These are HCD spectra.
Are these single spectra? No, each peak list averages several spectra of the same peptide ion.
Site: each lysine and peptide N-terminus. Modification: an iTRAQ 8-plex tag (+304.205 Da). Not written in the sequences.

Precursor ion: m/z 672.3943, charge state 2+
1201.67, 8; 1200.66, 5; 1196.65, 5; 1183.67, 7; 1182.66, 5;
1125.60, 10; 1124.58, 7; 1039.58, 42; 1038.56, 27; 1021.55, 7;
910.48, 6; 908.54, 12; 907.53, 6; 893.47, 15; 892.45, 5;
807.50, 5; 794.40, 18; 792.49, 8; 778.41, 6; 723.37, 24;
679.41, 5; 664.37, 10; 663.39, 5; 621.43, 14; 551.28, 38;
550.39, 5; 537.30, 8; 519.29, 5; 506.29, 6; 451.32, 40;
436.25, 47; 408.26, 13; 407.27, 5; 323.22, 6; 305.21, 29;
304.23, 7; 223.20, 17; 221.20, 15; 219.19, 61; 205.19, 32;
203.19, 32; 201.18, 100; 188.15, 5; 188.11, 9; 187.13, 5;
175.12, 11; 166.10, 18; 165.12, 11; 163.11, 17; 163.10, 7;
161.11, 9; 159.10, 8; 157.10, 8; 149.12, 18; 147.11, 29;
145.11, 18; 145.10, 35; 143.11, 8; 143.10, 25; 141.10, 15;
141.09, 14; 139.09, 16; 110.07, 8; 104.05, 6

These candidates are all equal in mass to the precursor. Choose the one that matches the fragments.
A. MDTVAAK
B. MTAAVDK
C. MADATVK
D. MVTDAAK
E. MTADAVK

Answer: E
Matching b and y ions: 5 for A, 7 for B, 6 for C, 4 for D and 10 for E.

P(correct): 99%
Identified fragments:
ion	m/z
y1	451.32
y2	550.39
y3	621.43
y5	807.50
y6	908.54
b1	436.25
b2	537.30
b4	723.37
b5	794.40
b6	893.47
b2-H2O	519.29
a1	408.26
prec-H2O++	663.39
imm M	104.05
tag ion	305.21